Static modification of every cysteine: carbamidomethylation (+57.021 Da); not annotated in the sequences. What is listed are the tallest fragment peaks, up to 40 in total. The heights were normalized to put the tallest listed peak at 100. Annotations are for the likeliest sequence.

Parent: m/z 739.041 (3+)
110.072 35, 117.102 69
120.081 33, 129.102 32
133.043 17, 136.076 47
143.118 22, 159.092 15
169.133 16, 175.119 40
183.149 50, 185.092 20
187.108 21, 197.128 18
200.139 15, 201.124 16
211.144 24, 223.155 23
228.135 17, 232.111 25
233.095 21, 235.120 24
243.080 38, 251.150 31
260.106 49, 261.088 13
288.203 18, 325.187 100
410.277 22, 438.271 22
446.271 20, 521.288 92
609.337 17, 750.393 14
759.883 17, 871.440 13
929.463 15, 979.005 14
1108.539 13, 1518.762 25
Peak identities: imm(F) (120.081), y1-H2O (129.102), imm(C(cam)) (133.043), imm(W) (159.092), a2 (232.111), b2 (260.106), y12 2+ (759.883), y8 (1108.539), y12 (1518.762)
Proposed peptide: VCPINLPVVDWEFNKEQK (0.60)
Precursor neutral mass: 2214.101 Da

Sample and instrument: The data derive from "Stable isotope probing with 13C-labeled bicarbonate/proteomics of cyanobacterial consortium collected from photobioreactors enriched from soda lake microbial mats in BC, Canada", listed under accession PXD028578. The sample: organism: cyanobacterial consortium (Candidatus Phormidium alkaliphilum with heterotrophic bacteria); material: cell pellet; treatment: 13C-bicarbonate (2% 13C); setting: stirred photobioreactor, 16:8 h light:dark. The peptides result from digestion with trypsin. Precursors were fragmented using HCD; instrument: Q Exactive.